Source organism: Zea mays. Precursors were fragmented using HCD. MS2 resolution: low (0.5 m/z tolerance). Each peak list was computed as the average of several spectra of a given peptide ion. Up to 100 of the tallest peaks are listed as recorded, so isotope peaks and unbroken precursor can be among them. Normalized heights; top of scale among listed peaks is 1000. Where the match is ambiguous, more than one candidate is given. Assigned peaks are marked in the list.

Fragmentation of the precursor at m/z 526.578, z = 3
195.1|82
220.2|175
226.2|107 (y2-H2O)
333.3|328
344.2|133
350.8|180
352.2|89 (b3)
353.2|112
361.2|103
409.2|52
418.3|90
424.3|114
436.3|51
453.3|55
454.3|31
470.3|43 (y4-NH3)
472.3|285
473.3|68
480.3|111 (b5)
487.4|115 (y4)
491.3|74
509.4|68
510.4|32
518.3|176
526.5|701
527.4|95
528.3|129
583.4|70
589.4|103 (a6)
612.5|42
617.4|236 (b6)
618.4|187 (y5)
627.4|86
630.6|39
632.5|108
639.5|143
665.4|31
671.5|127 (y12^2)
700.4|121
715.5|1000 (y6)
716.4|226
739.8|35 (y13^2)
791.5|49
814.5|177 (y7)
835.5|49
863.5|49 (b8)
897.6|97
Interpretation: VHDAGHM(+15.99)VPMDQPK (98%)
Mods: oxidation on M7 | Bond coverage: 9 of 13